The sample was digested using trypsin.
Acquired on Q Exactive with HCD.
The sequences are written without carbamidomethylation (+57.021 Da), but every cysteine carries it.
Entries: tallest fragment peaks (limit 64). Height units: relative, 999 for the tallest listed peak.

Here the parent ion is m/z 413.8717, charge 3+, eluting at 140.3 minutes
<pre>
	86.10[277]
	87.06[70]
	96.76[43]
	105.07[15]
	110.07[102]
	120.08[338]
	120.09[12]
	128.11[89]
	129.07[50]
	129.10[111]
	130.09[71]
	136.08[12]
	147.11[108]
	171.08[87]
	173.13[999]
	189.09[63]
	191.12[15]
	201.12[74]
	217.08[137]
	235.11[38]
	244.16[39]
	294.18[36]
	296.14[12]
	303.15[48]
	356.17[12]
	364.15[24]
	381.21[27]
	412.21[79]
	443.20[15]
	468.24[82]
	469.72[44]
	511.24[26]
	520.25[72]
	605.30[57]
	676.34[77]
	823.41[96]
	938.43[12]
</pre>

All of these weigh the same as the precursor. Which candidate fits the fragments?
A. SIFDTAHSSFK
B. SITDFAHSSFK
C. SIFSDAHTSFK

The peptide is SITDFAHSSFK (B).

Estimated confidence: 0.99
Annotation: immonium L/I = 86.10; immonium H = 110.07; immonium F = 120.08; y1-H2O = 129.10; y1-NH3 = 130.09; y1 = 147.11; a2 = 173.13; TD-CO internal = 189.09; b2 = 201.12; TD internal = 217.08; SF internal = 235.11; y2 = 294.18; AHS internal = 296.14; y5++ = 303.15; FAH internal = 356.17; TDF internal = 364.15; y3 = 381.21; y7++ = 412.21; FAHS internal = 443.20; y4 = 468.24; y8++ = 469.72; y9-H2O++ = 511.24; y9++ = 520.25; y5 = 605.30; y6 = 676.34; y7 = 823.41; y8 = 938.43